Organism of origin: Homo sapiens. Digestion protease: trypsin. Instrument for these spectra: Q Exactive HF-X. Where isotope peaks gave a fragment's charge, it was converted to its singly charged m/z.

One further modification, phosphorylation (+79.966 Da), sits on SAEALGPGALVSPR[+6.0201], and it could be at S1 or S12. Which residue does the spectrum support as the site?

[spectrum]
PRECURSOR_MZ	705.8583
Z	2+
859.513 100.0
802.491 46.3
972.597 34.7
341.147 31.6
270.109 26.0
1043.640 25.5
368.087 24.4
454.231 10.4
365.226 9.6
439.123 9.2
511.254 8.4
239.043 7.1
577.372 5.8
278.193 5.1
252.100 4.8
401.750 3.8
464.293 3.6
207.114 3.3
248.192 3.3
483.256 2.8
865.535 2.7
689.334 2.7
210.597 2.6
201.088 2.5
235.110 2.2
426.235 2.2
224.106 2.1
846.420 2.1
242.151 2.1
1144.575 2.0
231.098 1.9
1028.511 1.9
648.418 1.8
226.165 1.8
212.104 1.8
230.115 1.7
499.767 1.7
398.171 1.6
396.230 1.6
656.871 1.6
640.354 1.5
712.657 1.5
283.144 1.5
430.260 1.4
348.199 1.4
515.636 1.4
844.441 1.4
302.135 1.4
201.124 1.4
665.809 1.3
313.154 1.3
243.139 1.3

Ion(s) y8 at 802.491, y9 at 859.513 and y10 at 972.597: match for S1, no match for S12. So it is S1: S[+79.9663]AEALGPGALVSPR[+6.0201].

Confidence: 99%
Interpreted peaks:
  859.51 y9
  802.49 y8
  972.60 y10
  341.15 b4-98
  270.11 b3-98
  1043.64 y11
  368.09 b3
  454.23 b5-98
  365.23 y3
  439.12 b4
  511.25 b6-98
  239.04 b2
  278.19 y2
  401.75 y8^2+
  464.29 y4
  201.09 AE internal
  242.15 ALG internal
  648.42 y6
  212.10 GPG internal
  656.87 precursor-98^2+
  283.14 GPGA internal
  430.26 y9^2+
  348.20 y3-17